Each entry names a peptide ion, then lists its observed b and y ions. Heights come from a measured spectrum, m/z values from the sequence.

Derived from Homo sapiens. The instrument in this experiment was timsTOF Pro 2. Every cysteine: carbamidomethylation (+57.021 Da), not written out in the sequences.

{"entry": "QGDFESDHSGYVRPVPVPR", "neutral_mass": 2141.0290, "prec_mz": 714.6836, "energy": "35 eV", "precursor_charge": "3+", "peakList": [[301.114, 55, "b3+"], [468.293, 39, "y4+"], [577.225, 46, "b5+"], [613.854, 100, "y11++"], [664.257, 9, "b6+"], [664.414, 66, "y6+"], [682.383, 60, "y12++"], [739.897, 31, "y13++"], [783.413, 69, "y14++"], [847.934, 53, "y15++"], [916.343, 20, "b8+"], [921.468, 43, "y16++"], [1007.492, 32, "y18++"]]}

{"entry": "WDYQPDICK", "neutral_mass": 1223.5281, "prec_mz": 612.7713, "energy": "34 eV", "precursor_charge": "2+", "peakList": [[302.114, 14, "b2+"], [307.143, 15, "y2+"], [420.228, 25, "y3+"], [465.177, 9, "b3+"], [593.235, 17, "b4+"], [632.307, 100, "y5+"], [760.366, 12, "y6+"], [918.399, 12, "b7+"], [923.429, 19, "y7+"], [1038.456, 7, "y8+"], [1078.430, 8, "b8+"]]}

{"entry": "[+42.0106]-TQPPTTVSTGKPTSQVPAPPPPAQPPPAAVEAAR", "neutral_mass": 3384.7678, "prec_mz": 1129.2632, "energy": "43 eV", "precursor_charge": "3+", "peakList": [[489.772, 100, "y10++"], [545.304, 40, "y5+"], [783.425, 50, "y16++"], [784.431, 74, "y8+"], [1140.589, 27, "b11+"], [1140.597, 33, "b23++"], [1204.626, 96, "b24++"], [1371.738, 17, "y14+"], [1468.791, 39, "y15+"]]}